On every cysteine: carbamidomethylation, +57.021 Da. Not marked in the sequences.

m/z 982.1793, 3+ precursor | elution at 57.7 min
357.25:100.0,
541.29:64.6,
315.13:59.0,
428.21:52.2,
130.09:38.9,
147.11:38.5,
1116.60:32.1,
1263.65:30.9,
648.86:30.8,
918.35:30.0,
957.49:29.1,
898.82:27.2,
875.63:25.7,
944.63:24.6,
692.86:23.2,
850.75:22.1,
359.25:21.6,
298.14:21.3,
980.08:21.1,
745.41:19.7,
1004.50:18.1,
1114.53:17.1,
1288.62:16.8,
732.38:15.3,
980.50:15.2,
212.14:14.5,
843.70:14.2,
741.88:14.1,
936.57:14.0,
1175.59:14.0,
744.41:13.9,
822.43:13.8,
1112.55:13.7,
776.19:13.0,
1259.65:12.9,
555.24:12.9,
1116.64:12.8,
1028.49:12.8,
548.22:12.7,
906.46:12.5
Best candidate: GEQILLSDNAASLAVQAFLQMCNLPIK, probability 90%
PTMs: only the fixed ones
Calculated monoisotopic mass: 2943.5198 Da
Precursor error: -1.3 ppm
Intensity explained: 45%
Bonds covered: 9 of 26
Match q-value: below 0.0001
From protein: Metaxin-2 (MTX2, O75431)
Location: 30-56
Organism: Homo sapiens
Precursor neutral mass: 2943.516 Da
Order not shown by the fragments: G1-Q3, L6-A11, S12-A17, L19-M21, C22-L24, P25-I26
What each peak is:
- y3+, 357.25
- b5+, 541.29
- b3+, 315.13
- b4+, 428.21
- y1-NH3+, 130.09
- y1+, 147.11
- y9+, 1116.60
- y10+, 1263.65
- y6+, 744.41
- b11+, 1112.55

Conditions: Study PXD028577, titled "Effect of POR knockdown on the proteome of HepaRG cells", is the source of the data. The sample was sourced from Homo sapiens. Conditions of this sample: strain: HepaRG; material: differentiated HepaRG cells. The peptides come from proteins digested with trypsin. Measurements were performed with 6550 iFunnel Q-TOF LC/MS as the instrument.